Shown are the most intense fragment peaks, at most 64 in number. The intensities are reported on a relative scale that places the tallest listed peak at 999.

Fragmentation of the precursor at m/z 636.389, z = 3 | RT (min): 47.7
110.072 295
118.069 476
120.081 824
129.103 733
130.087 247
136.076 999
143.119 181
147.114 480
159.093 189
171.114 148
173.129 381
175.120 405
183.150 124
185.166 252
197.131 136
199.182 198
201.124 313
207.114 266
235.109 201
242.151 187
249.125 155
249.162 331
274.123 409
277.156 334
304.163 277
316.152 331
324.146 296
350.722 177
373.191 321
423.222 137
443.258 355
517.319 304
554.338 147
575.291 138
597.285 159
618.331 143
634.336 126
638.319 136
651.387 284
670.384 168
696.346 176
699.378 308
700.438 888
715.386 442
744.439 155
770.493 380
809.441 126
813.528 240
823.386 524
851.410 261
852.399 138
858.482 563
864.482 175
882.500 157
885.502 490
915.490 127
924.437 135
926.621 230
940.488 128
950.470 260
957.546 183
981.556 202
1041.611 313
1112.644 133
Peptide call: AEKPELLTVILPQSLKK [90%]
PTMs: none; Chemical formula: C88H155N21O25; Calculated mass: 1906.1503 Da; Bond coverage: 5 of 16; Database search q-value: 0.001; Measured neutral mass: 1906.145 Da
What each peak is: 129.10 = y(1)-H2O | 130.09 = y(1)-NH3 | 147.11 = y(1) | 350.72 = y(6)++ | 700.44 = y(6) | 813.53 = y(7) | 864.48 = b(8)-H2O | 882.50 = b(8) | 926.62 = y(8) | 981.56 = b(9)

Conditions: Digestion enzyme: trypsin. Frag. method: HCD.